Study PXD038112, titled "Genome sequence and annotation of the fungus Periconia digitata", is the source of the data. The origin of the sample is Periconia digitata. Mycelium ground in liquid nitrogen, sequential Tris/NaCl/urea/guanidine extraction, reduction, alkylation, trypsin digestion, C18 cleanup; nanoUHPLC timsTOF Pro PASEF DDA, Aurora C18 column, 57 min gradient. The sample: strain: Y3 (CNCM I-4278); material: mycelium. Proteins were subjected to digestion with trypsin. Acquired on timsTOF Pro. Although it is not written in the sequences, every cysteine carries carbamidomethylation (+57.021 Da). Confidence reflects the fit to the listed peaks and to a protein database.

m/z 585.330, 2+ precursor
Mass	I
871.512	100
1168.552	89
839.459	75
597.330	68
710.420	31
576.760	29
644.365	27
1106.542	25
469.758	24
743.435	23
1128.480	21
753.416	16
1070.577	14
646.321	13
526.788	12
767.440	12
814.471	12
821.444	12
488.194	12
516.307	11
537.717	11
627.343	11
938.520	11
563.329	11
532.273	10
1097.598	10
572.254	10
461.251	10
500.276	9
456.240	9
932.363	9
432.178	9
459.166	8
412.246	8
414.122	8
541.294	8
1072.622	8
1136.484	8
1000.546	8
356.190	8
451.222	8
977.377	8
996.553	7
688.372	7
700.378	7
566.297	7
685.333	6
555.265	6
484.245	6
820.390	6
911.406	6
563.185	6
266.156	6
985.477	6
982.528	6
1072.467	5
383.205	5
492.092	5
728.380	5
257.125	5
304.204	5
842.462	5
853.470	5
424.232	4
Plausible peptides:
  VAQGAVQVLER (prob. 0.99)
Modifications: none
Elemental formula: C50H88N16O16
Matched intensity: 16%
Bond coverage: 7 of 10
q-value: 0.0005
Source protein: RRM domain-containing protein (PDIGIT_LOCUS752, A0A9W4XJS9)
Measured neutral mass: 1168.645 Da
Residues the ladder does not order: Q3-G4, L9-R11
Peak assignments: 356.190 b4 | 500.276 y9++ | 516.307 y4 | 526.788 y10-H2O++ | 627.343 y5-NH3 | 644.365 y5 | 743.435 y6 | 753.416 b8 | 814.471 y7 | 853.470 y8-H2O | 982.528 y9-NH3 | 1070.577 y10